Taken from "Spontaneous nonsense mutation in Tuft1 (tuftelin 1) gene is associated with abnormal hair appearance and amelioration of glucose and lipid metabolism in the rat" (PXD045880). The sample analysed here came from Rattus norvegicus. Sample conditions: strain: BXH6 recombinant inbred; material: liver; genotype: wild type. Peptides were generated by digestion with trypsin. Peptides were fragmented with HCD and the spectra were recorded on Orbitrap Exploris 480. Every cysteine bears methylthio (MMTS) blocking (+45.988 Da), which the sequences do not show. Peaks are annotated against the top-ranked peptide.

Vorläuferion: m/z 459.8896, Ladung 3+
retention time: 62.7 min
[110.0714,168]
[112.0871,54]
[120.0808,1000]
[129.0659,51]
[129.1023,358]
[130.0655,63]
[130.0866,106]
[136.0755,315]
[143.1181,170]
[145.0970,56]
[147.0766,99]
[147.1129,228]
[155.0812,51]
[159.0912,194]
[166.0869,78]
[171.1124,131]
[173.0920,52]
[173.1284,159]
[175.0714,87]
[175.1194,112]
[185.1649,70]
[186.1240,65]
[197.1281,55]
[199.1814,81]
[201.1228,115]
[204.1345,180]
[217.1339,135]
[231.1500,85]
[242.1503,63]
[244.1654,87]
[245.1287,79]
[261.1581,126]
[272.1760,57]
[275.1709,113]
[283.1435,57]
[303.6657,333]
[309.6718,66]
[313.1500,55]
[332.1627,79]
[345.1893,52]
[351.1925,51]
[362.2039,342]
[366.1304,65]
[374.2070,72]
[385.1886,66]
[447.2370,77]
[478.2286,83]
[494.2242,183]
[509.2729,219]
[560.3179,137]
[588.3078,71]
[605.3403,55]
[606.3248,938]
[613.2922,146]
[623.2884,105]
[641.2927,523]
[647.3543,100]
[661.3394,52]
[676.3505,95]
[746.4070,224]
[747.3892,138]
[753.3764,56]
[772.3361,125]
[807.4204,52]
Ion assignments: 120.0808 (imm F) | 606.3248 (y6) | 641.2927 (b5) | 129.1023 (y1-18) | 362.2039 (y4) | 303.6657 (y6^2+) | 136.0755 (imm Y) | 147.1129 (y1) | 509.2729 (y5) | 494.2242 (b4) | 204.1345 (y2) | 217.1339 (internal-PF-28) | 772.3361 (b6) | 275.1709 (y3) | 130.0866 (y1-17) | 623.2884 (b5-18) | 245.1287 (internal-PF) | 332.1627 (internal-PFS) | 166.0869 (b3^2+) | 366.1304 (internal-SDY) | 186.1240 (y2-18) | 313.1500 (b3-18) | 173.0920 (y4-17^2+) | 129.0659 (internal-AG)
Sequences that fit: {"KSDYFMPFSAGK": "very strong, 99%"}
Molecular formula: C64H92N14O18S
Theoretical neutral mass: 1376.6435 Da
Share of listed intensity explained: 61%
Bond coverage: 9 of 11
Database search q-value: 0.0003
Stretches of unproven order: K1-D3